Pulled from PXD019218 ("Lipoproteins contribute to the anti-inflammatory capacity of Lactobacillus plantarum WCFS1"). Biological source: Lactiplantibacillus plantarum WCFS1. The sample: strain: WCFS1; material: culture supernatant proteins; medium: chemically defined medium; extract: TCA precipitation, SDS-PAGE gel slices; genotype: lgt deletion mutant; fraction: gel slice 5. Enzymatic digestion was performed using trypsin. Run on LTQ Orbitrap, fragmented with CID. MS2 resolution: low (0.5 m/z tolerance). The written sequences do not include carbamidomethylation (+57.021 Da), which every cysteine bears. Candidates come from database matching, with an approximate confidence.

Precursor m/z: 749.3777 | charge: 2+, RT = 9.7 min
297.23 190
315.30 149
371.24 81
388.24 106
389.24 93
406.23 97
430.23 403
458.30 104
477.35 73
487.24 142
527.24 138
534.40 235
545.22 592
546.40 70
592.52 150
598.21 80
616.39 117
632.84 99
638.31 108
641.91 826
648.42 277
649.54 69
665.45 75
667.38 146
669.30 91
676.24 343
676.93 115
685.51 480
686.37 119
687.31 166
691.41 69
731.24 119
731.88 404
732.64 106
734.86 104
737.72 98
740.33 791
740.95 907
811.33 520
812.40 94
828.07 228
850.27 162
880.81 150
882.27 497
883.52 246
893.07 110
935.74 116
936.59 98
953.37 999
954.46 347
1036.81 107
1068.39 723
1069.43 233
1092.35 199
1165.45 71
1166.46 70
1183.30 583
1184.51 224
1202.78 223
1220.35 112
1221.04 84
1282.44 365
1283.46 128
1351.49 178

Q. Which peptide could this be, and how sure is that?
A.
#1 SKVDDAAYNKQMK	very high, 99%

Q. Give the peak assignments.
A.
  297.23 b3-H2O
  315.30 b3
  388.24 y3-H2O
  406.23 y3 or y6 2+
  430.23 b4
  477.35 y8 2+
  527.24 b5-H2O
  534.40 y4 or y9 2+
  545.22 b5
  546.40 b5 iso1
  598.21 b6-H2O
  641.91 y11 2+
  648.42 y5
  649.54 y5 iso1
  669.30 b7-H2O
  676.24 b12 2+
  687.31 b7
  740.33 precursor-H2O 2+
  811.33 y6
  812.40 y6 iso1
  850.27 b8
  882.27 y7
  953.37 y8
  954.46 y8 iso1
  1068.39 y9
  1069.43 y9 iso1
  1092.35 b10
  1165.45 y10-H2O
  1183.30 y10
  1220.35 b11
  1282.44 y11
  1283.46 y11 iso1
  1351.49 b12

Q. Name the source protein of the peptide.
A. Lipoprotein, FMN-binding protein (lp_1070, F9UMN8), residues 228 to 240.

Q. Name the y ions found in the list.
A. y5, y6, y7, y8, y9, y10 and y11.

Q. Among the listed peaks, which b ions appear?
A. b3, b4, b5, b7, b8, b10, b11 and b12.